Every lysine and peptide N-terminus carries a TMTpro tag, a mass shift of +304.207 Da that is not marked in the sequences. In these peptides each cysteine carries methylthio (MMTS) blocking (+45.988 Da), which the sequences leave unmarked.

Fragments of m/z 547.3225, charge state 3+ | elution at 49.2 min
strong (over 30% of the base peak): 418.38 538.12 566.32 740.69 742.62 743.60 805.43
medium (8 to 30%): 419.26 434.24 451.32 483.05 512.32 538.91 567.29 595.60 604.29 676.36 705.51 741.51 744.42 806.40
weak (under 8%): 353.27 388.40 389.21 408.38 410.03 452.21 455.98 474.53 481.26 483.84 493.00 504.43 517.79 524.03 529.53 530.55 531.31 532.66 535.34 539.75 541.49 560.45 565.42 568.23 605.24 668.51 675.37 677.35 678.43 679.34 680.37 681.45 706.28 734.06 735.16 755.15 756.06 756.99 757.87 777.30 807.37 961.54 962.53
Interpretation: EQITGQIDK
Match probability: 90%
Formula: C59[13C]14H124N14[15N]4O23
Calculated mass: 1638.9438 Da
Precursor mass error: +1.2 ppm
Share of listed intensity explained: 23%
Cleavages seen: 5 of 8
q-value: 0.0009
From protein: E3 ubiquitin-protein ligase RBBP6 (RBBP6, Q7Z6E9)
Location: 1601-1609
Peak identities: 434.24 b1; 451.32 y1; 452.21 y1 M+1; 483.05 y6 2+; 538.12 b7 2+; 566.32 y2; 567.29 y2 M+1; 595.60 b8 2+; 604.29 y8 2+; 675.37 b3; 679.34 y3; 680.37 y3 M+1; 961.54 b6

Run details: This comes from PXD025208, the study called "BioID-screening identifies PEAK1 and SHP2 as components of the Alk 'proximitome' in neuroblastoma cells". Organism of origin: Homo sapiens. Sample conditions: strain: neuroblastoma cell line expressing inducible ALK-BirA*; material: cells; extract: streptavidin pull-down of biotinylated proteins. Cleaved with trypsin. Which instrument and fragmentation? Orbitrap Fusion Lumos and CID. MS2 resolution: low (0.5 m/z tolerance).